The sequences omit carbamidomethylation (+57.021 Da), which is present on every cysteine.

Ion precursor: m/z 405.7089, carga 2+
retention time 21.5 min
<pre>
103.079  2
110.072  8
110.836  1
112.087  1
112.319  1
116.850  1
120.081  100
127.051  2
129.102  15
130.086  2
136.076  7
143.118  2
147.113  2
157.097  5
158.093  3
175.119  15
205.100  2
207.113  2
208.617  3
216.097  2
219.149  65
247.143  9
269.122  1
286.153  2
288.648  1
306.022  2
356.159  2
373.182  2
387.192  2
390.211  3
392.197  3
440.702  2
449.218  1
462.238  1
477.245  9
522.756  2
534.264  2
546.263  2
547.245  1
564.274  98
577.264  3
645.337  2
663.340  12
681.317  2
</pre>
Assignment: FVSSSQR [99%]
Modified residues: none
Elemental formula: C34H55N11O12
Calculated monoisotopic mass: 809.4032 Da
Bond coverage: 5 of 6
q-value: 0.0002
From protein: FAD-dependent oxidoreductase domain-containing protein 1 (FOXRED1, Q96CU9)
Residues: 246-252
Taxon: Homo sapiens
Precursor neutral mass: 809.403 Da
Residues the ladder does not order: S5-Q6
Fragment assignments:
imm F 120.08
y5 564.27
a2 219.15
y1 175.12
y6 663.34
y4 477.25
b2 247.14
y1-NH3 158.09
y3 390.21
y5-H2O 546.26
y2-NH3 286.15
y6-H2O 645.34
internal SQ 216.10
y3-NH3 373.18
y5-NH3 547.25
imm R-NH3 112.09

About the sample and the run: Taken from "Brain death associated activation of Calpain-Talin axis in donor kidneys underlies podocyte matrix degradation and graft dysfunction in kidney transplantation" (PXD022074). Species sampled: Homo sapiens. Experimental condition: run type: fraction series; material: kidney cortex biopsy, pooled; fraction: gel slice 13. Digested with trypsin. The instrument was Q Exactive HF.